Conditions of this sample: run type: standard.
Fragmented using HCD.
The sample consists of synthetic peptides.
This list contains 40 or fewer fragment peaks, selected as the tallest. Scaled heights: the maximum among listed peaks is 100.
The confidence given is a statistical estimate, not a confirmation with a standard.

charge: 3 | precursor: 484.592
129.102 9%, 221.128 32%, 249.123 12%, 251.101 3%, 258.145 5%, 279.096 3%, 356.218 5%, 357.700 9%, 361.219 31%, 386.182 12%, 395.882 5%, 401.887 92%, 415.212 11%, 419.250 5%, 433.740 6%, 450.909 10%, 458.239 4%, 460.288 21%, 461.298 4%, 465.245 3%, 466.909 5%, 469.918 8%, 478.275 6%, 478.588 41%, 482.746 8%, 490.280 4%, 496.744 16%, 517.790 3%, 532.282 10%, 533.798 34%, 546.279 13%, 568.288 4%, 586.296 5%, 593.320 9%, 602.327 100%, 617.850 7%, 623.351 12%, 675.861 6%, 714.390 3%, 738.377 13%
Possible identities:
1. TFHSLKDYVSVR 99%
PTMs: none; Formula: C66H102N18O19; Precursor neutral mass: 1450.754 Da; Order taken from the database: S10-R12
Marked peaks:
361.219,y3+
460.288,y4+
623.351,y5+
738.377,y6+
433.740,y7++
490.280,y8++
533.798,y9++
602.327,y10++
401.887,y10+++
675.861,y11++
450.909,y11+++
249.123,b2+
386.182,b3+
586.296,b5+
714.390,b6+
357.700,b6++
415.212,b7++
496.744,b8++
546.279,b9++
593.320,y10-H2O++
568.288,b5-H2O+
221.128,a2+
478.588,precursor-H2O+++
251.101,int(DY-CO)
279.096,int(DY)